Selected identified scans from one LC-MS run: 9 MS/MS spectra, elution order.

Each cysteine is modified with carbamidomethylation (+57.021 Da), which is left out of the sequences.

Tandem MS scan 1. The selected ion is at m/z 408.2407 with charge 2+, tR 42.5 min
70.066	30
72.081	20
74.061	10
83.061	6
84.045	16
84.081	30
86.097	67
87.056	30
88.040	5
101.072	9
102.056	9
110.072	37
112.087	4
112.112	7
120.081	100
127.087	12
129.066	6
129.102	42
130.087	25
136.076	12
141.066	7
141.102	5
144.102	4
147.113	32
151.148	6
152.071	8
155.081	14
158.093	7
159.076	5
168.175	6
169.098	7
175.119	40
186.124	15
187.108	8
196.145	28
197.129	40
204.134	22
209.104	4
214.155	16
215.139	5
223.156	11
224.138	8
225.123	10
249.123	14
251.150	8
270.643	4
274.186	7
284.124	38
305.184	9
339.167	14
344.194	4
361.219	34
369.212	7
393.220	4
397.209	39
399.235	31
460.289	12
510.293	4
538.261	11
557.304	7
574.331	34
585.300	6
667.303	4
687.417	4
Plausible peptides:
#1 QLNVSVR: very strong
Matched intensity: 35%; Backbone bonds with an ion: 6 of 6
Assignments:
72.081 → imm V
84.045 → imm Q-NH3
86.097 → imm L/I
87.056 → imm N
101.072 → a1+
112.087 → imm R-NH3
158.093 → y1-NH3+
175.119 → y1+
214.155 → a2+
224.138 → b2-H2O+
225.123 → b2-NH3+
274.186 → y2+
339.167 → b3-NH3+
344.194 → y3-NH3+
361.219 → y3+
399.235 → precursor-H2O++
460.289 → y4+
557.304 → y5-NH3+
574.331 → y5+
687.417 → y6+

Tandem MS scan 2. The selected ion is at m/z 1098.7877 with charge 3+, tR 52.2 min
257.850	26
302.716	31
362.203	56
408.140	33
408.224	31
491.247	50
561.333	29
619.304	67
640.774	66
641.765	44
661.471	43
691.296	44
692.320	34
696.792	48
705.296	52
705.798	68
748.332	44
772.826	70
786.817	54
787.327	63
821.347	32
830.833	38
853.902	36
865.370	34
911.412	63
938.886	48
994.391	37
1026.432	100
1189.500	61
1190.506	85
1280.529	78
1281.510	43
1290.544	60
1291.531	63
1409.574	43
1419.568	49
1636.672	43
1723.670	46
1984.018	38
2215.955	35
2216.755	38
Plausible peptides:
#1 KYERDEEQSDEYSSEETYDYEQENTK: strong
Matched intensity: 54%; Backbone bonds with an ion: 11 of 25
Assignments:
362.203 → y3+
408.140 → int(DEY)
491.247 → y4+
619.304 → y5+
640.774 → b10++
696.792 → b11-NH3++
705.296 → b11++
705.798 → b11++ 13C
786.817 → b12++
821.347 → b13-H2O++
911.412 → y7+
994.391 → b16-NH3++
1026.432 → y8+
1189.500 → y9+
1190.506 → y9+ 13C
1280.529 → b10+
1290.544 → y10+
1409.574 → b11+
1419.568 → y11+

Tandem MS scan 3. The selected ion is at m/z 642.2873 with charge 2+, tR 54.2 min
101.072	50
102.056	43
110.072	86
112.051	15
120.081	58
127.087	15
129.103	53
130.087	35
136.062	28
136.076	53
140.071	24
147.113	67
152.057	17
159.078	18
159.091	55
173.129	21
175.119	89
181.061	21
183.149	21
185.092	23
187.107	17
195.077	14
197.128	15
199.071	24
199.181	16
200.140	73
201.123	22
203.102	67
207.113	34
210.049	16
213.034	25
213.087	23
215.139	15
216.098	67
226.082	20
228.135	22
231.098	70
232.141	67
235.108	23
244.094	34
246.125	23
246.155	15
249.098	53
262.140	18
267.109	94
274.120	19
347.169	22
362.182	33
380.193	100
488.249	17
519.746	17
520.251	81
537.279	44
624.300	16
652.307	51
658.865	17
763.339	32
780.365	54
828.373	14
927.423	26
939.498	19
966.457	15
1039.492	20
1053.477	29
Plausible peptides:
#1 ETSWQDYQAR: very strong
Matched intensity: 33%; Backbone bonds with an ion: 6 of 9
Assignments:
101.072 → imm Q
102.056 → a1+
136.076 → imm Y
159.091 → imm W
175.119 → y1+
203.102 → a2+
213.087 → b2-H2O+
231.098 → b2+
246.155 → y2+
520.251 → y4-NH3+
537.279 → y4+
652.307 → y5+
763.339 → y6-NH3+
780.365 → y6+
1053.477 → y8+

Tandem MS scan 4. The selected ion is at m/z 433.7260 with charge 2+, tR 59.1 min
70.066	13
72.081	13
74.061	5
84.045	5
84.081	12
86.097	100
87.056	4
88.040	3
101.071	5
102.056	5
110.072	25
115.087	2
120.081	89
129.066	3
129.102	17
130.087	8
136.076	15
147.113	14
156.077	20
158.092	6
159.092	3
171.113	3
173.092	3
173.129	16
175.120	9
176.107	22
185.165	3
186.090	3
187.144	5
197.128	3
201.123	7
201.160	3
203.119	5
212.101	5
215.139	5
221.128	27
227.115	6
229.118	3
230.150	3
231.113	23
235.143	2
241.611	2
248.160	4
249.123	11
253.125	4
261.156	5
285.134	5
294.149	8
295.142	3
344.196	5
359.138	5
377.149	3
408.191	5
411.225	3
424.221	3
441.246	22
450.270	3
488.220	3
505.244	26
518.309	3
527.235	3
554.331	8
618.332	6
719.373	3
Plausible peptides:
#1 FTLPNM(ox)K: very strong
Matched intensity: 66%; Backbone bonds with an ion: 6 of 6
Assignments:
70.066 → imm P
74.061 → imm T
84.081 → imm K-NH3
86.097 → imm L/I
87.056 → imm N
120.081 → imm F
129.102 → y1-H2O+
130.087 → y1-NH3+
147.113 → y1+
187.144 → int(TL-CO)
197.128 → int(TL-H2O)
212.101 → int(PN)
215.139 → int(TL)
221.128 → a2+
230.150 → y2-CH4SO+
231.113 → b2-H2O+
249.123 → b2+
253.125 → y4++
294.149 → y2+
344.196 → b3-H2O+
359.138 → int(PNM(ox))
408.191 → y3+
441.246 → b4-H2O+
488.220 → y4-NH3+
505.244 → y4+
554.331 → y5-CH4SO+
618.332 → y5+
719.373 → y6+

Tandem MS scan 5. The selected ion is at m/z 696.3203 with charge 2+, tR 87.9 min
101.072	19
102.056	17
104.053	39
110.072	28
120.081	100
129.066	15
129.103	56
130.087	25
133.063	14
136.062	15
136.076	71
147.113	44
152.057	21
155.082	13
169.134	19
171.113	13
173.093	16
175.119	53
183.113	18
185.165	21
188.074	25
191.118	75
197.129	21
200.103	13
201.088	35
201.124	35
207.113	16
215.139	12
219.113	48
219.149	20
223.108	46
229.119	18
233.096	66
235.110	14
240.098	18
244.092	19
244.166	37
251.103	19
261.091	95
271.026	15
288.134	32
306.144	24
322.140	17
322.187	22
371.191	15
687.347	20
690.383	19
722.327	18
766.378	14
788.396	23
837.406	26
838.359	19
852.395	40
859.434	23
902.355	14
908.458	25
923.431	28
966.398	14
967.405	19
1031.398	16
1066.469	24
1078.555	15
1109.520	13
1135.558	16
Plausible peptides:
#1 AFSYAGFEM(ox)QPK: very strong
Matched intensity: 42%; Backbone bonds with an ion: 6 of 11
Assignments:
101.072 → imm Q
102.056 → imm E
104.053 → imm M
120.081 → imm F
129.103 → y1-H2O+
130.087 → y1-NH3+
136.076 → imm Y
147.113 → y1+
191.118 → a2+
219.113 → b2+
244.166 → y2+
288.134 → b3-H2O+
306.144 → b3+
322.140 → int(SYA)
788.396 → y7-CH4SO+
852.395 → y7+
859.434 → y8-CH4SO+
923.431 → y8+
1109.520 → y10-CH4SO+

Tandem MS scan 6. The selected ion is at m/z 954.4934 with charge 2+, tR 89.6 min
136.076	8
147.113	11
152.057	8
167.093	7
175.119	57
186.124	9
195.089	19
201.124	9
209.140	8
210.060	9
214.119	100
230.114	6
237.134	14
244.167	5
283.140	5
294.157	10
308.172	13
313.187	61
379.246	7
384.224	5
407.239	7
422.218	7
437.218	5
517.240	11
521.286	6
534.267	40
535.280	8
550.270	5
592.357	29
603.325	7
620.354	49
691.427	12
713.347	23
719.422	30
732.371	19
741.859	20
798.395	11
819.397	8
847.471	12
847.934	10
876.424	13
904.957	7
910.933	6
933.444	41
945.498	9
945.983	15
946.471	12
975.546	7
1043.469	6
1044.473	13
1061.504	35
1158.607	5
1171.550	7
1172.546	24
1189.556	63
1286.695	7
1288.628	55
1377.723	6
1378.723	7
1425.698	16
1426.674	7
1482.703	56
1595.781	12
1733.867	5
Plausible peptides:
#1 VNVLGHVQQGGSPTPFDR: very strong
Matched intensity: 88%; Backbone bonds with an ion: 15 of 17
Assignments:
167.093 → int(GH-CO)
175.119 → y1+
186.124 → a2+
195.089 → int(GH)
209.140 → int(HV-CO)
214.119 → b2+
237.134 → int(HV)
294.157 → int(GHV)
308.172 → int(LGH)
313.187 → b3+
384.224 → int(NVLG)
407.239 → int(VLGH)
422.218 → int(GHVQ)
437.218 → y3+
517.240 → y4-NH3+
534.267 → y4+
592.357 → a6+
603.325 → b6-NH3+
620.354 → b6+
691.427 → a7+
713.347 → y13++
719.422 → b7+
732.371 → y6+
741.859 → y14++
798.395 → y15++
819.397 → y7+
847.471 → b8+
847.934 → y16++
876.424 → y8+
904.957 → y17++
933.444 → y9+
945.498 → precursor-H2O++
945.983 → precursor-NH3++
975.546 → b9+
1044.473 → y10-NH3+
1061.504 → y10+
1158.607 → b12-H2O+
1171.550 → y11-H2O+
1172.546 → y11-NH3+
1189.556 → y11+
1288.628 → y12+
1425.698 → y13+
1482.703 → y14+
1595.781 → y15+
1733.867 → b17+

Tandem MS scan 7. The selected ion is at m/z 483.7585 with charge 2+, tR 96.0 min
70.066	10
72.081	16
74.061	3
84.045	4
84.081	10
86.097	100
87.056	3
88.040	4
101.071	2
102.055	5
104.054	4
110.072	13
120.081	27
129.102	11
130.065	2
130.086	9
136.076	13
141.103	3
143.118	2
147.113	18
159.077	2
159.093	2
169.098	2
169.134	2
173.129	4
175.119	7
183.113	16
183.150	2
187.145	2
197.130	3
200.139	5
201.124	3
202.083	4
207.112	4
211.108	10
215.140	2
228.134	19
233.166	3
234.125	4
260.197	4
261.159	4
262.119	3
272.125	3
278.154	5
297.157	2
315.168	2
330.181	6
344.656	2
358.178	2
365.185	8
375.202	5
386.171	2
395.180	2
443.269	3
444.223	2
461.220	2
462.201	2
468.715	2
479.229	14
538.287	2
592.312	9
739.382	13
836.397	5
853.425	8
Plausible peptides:
#1 LNFLNSMK: very strong
Matched intensity: 67%; Backbone bonds with an ion: 7 of 7
Assignments:
84.081 → imm K-NH3
86.097 → imm L/I
87.056 → imm N
104.054 → imm M
120.081 → imm F
129.102 → y1-H2O+
130.086 → y1-NH3+
147.113 → y1+
200.139 → a2+
202.083 → int(NS)
211.108 → b2-NH3+
228.134 → b2+
233.166 → int(FL-CO)
234.125 → int(NF-CO)
261.159 → int(FL)
262.119 → int(NF)
278.154 → y2+
297.157 → int(LNS-H2O)
315.168 → int(LNS)
358.178 → b3-NH3+
365.185 → y3+
375.202 → b3+
461.220 → y4-H2O+
462.201 → y4-NH3+
479.229 → y4+
592.312 → y5+
739.382 → y6+
836.397 → y7-NH3+
853.425 → y7+

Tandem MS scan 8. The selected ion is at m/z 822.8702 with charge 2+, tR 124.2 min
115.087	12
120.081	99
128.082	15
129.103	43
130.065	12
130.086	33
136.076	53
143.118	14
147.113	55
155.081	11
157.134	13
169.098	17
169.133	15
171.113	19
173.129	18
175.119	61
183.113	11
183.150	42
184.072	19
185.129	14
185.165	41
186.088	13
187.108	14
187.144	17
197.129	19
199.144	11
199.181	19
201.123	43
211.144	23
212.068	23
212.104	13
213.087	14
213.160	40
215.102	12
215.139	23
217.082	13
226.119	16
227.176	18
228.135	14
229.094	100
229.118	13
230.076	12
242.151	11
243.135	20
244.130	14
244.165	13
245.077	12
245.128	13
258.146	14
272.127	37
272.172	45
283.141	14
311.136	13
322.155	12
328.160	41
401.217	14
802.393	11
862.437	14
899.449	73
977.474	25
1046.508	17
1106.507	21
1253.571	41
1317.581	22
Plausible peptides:
#1 NNVFEDSFQEIM(ox)R: strong
Matched intensity: 26%; Backbone bonds with an ion: 4 of 12
Assignments:
120.081 → imm F
175.119 → y1+
212.068 → b2-NH3+
229.094 → b2+
311.136 → b3-NH3+
322.155 → y2+
328.160 → b3+
977.474 → y8-CH4SO+
1106.507 → y9-CH4SO+
1317.581 → y10+

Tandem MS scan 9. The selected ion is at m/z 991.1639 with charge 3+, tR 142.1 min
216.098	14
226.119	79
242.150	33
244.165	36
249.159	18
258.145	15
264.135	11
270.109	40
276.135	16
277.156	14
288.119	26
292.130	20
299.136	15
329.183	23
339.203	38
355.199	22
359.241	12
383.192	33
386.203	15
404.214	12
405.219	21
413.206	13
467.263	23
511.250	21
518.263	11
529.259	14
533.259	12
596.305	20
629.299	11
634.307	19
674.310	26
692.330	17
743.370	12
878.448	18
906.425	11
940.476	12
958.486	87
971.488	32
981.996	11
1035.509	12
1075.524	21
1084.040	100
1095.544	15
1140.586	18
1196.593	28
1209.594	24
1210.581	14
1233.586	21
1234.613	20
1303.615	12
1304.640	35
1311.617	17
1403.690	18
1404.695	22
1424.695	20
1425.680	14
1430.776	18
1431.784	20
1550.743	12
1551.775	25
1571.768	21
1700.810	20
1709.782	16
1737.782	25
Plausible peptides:
#1 EASLQYIPQLQEFLDTHPNLTEEQK: very strong
Matched intensity: 68%; Backbone bonds with an ion: 16 of 24
Assignments:
226.119 → int(PQ)
242.150 → int(LQ)
249.159 → int(YI-CO)
258.145 → y2-NH3+
264.135 → int(QY-CO)
270.109 → b3-H2O+
277.156 → int(YI)
288.119 → b3+
292.130 → int(QY)
329.183 → int(SLQ)
339.203 → int(IPQ)
383.192 → b4-H2O+
386.203 → y3-H2O+
404.214 → y3+
467.263 → int(PQLQ)
511.250 → b5-H2O+
518.263 → int(LQEF)
529.259 → b5+
533.259 → y4+
596.305 → int(PQLQE)
634.307 → y5+
674.310 → b6-H2O+
692.330 → b6+
743.370 → int(PQLQEF)
906.425 → y15-NH3++
940.476 → y8-H2O+
958.486 → y8+
971.488 → y16++
1035.509 → y17++
1075.524 → y18-NH3++
1084.040 → y18++
1095.544 → y9+
1140.586 → y19++
1196.593 → y10+
1311.617 → y11+
1404.695 → b24-NH3++
1424.695 → y12+
1571.768 → y13+
1700.810 → y14+

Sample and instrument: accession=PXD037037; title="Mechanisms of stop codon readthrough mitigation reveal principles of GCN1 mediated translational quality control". The study covers Caenorhabditis elegans and Homo sapiens. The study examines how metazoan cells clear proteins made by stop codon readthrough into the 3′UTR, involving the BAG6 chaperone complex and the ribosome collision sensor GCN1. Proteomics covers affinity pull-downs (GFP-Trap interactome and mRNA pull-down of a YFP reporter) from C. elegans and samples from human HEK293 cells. Peptides were generated by digestion with trypsin. Acquisition: HCD on Q Exactive HF.